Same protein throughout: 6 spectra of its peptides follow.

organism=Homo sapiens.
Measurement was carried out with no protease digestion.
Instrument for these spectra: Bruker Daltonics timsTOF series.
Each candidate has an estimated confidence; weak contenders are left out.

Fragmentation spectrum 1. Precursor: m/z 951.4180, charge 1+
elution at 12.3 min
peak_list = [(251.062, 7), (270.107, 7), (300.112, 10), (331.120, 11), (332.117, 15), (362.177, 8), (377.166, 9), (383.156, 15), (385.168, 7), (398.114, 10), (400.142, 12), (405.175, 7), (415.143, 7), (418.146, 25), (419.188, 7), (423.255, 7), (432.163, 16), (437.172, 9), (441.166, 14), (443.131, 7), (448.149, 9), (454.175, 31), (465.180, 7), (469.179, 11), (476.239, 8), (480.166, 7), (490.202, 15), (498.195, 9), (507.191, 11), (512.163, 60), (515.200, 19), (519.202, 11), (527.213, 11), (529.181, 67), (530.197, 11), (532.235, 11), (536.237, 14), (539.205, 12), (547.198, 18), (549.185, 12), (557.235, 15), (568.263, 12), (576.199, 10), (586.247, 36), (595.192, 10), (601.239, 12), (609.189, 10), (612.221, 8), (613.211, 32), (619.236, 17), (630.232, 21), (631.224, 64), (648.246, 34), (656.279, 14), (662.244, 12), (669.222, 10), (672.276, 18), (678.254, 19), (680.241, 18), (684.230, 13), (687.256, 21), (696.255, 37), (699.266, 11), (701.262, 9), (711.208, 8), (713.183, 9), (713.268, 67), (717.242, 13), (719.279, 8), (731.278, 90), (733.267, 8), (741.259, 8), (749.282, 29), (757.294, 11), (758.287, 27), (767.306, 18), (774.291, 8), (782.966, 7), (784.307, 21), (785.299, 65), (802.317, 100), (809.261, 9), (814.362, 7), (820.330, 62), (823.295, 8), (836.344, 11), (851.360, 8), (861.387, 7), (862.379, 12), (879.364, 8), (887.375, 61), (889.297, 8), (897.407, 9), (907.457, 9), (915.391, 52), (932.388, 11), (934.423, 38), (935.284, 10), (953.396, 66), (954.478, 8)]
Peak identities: 331.120 is b3, 418.146 is b4, 547.198 is b5, 648.246 is b6, 749.282 is b7, 820.330 is b8, 400.142 is b4-H2O, 529.181 is b5-H2O, 630.232 is b6-H2O, 631.224 is b6-NH3, 731.278 is b7-H2O, 802.317 is b8-H2O, 519.202 is a5, 934.423 is precursor-NH3, 432.163 is int NSET
Suggested sequence: SENSETTAL
Chance of being right: 0.98

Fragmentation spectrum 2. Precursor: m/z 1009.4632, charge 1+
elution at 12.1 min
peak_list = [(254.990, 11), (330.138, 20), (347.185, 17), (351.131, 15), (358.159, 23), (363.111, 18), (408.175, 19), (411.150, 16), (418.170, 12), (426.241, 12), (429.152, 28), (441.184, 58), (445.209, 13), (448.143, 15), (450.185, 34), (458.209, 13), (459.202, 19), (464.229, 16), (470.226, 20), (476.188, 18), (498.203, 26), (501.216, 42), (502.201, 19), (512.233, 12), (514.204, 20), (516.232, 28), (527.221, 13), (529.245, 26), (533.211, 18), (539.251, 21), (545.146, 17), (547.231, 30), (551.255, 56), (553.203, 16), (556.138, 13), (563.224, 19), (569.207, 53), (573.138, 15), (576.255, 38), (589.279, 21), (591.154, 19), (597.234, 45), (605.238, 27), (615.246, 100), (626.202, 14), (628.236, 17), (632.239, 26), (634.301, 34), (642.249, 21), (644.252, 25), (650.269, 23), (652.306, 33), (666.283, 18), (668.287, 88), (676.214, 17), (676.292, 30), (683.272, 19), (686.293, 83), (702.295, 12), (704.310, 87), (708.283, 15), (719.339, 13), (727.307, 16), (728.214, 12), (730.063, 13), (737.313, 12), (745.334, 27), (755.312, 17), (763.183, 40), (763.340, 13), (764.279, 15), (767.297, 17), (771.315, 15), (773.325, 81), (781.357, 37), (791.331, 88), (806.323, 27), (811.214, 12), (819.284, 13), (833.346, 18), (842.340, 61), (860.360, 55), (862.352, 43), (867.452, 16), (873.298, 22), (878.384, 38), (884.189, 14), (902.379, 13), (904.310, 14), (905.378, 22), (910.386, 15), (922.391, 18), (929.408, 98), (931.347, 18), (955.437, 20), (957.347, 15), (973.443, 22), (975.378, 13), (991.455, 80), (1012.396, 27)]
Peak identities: 464.229 is y5, 551.255 is y6, 652.306 is y7, 781.357 is y8, 910.386 is y9, 358.159 is b3, 459.202 is b4, 704.310 is b7, 791.331 is b8, 878.384 is b9, 634.301 is y7-H2O, 763.340 is y8-H2O, 615.246 is b6-H2O, 686.293 is b7-H2O, 773.325 is b8-H2O, 860.360 is b9-H2O, 991.455 is precursor-H2O
Suggested sequence: VEETSSASSL
Chance of being right: 0.99

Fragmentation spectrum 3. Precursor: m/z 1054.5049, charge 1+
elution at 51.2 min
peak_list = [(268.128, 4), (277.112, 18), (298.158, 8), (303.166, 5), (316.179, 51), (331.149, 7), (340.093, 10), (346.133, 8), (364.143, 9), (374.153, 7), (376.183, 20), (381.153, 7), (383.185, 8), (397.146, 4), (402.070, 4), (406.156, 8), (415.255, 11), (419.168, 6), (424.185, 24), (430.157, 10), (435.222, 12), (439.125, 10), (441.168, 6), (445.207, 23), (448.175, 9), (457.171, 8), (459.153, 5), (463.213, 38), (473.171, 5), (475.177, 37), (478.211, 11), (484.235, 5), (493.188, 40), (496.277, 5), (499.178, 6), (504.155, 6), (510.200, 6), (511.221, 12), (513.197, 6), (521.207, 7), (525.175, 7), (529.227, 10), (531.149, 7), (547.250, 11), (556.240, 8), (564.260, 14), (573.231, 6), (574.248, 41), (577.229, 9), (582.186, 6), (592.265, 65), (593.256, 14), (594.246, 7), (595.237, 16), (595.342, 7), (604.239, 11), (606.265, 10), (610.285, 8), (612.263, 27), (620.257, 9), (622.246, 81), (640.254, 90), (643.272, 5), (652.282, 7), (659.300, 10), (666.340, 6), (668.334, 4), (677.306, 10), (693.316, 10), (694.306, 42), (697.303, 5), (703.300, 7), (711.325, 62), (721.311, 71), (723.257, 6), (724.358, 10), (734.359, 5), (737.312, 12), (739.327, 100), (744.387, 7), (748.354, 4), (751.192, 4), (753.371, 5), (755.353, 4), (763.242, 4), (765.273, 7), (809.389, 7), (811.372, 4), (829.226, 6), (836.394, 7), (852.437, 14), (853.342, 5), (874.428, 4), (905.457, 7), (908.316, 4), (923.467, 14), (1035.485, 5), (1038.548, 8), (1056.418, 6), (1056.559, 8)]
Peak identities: 316.179 is y3, 415.255 is y4, 277.112 is b2, 424.185 is b3, 511.221 is b4, 640.254 is b5, 739.327 is b6, 836.394 is b7, 622.246 is b5-H2O, 721.311 is b6-H2O, 612.263 is a5, 711.325 is a6, 346.133 is int EFS-H2O, 364.143 is int EFS, 463.213 is int FSEV, 493.188 is int EFSE
Suggested sequence: FEFSEVPSL
Chance of being right: 0.99

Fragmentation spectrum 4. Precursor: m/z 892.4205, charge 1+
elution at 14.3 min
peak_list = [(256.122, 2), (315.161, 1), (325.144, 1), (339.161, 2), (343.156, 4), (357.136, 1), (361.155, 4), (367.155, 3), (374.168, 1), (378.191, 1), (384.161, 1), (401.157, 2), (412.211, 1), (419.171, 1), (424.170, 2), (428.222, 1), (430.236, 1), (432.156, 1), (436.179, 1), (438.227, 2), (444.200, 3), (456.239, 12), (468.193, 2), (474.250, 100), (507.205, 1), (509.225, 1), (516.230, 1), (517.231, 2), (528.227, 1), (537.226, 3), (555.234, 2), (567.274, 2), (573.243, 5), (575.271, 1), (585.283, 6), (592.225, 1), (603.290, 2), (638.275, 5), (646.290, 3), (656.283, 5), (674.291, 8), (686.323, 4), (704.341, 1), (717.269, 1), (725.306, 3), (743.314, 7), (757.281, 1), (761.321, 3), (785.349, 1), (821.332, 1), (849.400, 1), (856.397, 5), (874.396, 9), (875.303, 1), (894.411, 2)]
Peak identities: 474.250 is y5, 603.290 is y6, 704.341 is y7, 419.171 is b4, 573.243 is b6, 674.291 is b7, 761.321 is b8, 456.239 is y5-H2O, 585.283 is y6-H2O, 686.323 is y7-H2O, 401.157 is b4-H2O, 555.234 is b6-H2O, 656.283 is b7-H2O, 743.314 is b8-H2O, 646.290 is a7, 874.396 is precursor-H2O, 256.122 is int PGT, 343.156 is int PGTS
Suggested sequence: TSTEPGTSL
Chance of being right: 0.99

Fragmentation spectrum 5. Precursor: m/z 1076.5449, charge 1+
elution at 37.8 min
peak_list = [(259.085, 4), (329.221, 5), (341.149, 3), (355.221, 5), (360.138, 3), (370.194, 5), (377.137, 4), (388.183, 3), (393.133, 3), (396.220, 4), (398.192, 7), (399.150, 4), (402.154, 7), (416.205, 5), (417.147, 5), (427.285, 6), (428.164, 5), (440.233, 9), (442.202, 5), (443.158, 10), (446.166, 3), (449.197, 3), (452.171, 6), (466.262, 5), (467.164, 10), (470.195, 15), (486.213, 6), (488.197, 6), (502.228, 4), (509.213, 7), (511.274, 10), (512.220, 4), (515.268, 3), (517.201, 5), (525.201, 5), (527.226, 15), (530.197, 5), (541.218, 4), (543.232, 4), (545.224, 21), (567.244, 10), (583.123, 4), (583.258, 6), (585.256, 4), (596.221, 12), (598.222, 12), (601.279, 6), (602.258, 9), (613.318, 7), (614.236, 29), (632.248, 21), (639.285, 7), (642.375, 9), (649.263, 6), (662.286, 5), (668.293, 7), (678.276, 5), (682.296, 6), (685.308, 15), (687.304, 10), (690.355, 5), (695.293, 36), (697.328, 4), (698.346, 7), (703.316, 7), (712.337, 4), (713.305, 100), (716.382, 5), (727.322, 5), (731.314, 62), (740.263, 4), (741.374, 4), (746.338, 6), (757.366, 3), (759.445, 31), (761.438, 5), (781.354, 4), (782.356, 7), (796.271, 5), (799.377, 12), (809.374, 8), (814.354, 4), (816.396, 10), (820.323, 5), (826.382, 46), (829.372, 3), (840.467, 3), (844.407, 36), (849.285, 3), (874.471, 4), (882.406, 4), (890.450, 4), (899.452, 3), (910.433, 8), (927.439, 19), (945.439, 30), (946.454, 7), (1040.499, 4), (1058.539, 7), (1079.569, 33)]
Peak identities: 761.438 is y8, 890.450 is y9, 417.147 is b4, 488.197 is b5, 545.224 is b6, 632.248 is b7, 731.314 is b8, 844.407 is b9, 945.439 is b10, 427.285 is y4-H2O, 642.375 is y7-H2O, 470.195 is b5-H2O, 527.226 is b6-H2O, 614.236 is b7-H2O, 713.305 is b8-H2O, 826.382 is b9-H2O, 927.439 is b10-H2O, 703.316 is a8, 816.396 is a9, 1058.539 is precursor-H2O, 360.138 is int EET, 946.454 is b10 isotope
Suggested sequence: GEETAGSVLTL
Chance of being right: 0.99

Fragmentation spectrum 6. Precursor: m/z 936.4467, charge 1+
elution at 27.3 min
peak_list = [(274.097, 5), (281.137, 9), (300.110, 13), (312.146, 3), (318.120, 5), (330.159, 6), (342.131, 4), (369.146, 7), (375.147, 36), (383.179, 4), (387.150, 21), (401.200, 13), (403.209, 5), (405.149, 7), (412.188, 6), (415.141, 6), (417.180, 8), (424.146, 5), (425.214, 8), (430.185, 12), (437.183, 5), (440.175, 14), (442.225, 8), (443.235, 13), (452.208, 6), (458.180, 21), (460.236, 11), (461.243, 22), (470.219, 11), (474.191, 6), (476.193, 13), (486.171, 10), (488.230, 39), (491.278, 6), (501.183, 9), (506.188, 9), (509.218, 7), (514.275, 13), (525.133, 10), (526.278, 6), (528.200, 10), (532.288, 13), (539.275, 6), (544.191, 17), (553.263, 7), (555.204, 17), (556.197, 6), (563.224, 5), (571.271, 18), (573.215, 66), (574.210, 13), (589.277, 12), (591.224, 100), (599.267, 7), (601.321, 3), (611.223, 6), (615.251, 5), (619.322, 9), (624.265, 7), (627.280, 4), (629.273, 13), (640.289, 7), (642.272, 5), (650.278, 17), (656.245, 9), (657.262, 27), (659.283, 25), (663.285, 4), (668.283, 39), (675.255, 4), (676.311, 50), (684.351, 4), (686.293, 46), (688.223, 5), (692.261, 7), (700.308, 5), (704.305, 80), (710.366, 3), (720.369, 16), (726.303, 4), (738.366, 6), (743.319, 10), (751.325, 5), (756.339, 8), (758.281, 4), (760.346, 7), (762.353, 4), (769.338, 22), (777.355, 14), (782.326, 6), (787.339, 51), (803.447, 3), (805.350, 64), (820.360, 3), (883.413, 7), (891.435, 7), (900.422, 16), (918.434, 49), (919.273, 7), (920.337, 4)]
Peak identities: 461.243 is y4, 532.288 is y5, 619.322 is y6, 720.369 is y7, 318.120 is b3, 405.149 is b4, 476.193 is b5, 591.224 is b6, 704.305 is b7, 805.350 is b8, 443.235 is y4-H2O, 514.275 is y5-H2O, 601.321 is y6-H2O, 387.150 is b4-H2O, 458.180 is b5-H2O, 573.215 is b6-H2O, 686.293 is b7-H2O, 787.339 is b8-H2O, 563.224 is a6, 676.311 is a7, 777.355 is a8, 918.434 is precursor-H2O, 274.097 is int SAD, 312.146 is int DLT-H2O, 330.159 is int DLT, 375.147 is int TSAD, 401.200 is int ADLT, 574.210 is b6-H2O isotope
Suggested sequence: SETSADLTL
Chance of being right: 0.99

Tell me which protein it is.
Mucin-16 (MUC16, Q8WXI7).